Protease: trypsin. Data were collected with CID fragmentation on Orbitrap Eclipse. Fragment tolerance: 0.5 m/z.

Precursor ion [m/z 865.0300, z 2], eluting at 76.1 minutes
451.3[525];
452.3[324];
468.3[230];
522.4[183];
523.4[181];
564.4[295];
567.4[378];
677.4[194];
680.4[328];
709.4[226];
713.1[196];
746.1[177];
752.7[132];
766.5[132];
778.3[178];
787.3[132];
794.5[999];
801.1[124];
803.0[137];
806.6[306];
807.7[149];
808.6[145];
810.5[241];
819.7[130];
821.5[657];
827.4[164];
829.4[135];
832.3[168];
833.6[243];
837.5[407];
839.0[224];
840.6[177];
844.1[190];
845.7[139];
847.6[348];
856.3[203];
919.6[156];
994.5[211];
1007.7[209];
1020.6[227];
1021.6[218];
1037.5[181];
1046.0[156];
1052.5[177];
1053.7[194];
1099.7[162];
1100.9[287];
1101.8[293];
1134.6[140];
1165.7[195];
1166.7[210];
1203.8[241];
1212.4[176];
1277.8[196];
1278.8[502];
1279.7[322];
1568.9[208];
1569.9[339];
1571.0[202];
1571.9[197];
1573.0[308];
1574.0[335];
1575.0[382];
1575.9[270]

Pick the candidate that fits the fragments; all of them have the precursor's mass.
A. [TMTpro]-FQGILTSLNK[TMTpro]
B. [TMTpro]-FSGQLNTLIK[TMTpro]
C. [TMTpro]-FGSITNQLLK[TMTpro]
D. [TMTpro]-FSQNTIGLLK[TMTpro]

Answer: C, [TMTpro]-FGSITNQLLK[TMTpro]. Matches (b and y ions) = 4 for A, 11 for B, 13 for C and 9 for D.

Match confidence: 99%
Peak identities: y1 (451.3); y2 (564.4); y7^2 (567.4); y3 (677.4); b4 (709.4); b5 (810.5); p-H2O^2 (856.3); y5 (919.6); y6 (1020.6); b7 (1052.5); b8 (1165.7); y9 (1277.8); b9 (1278.8); b9 13C (1279.7)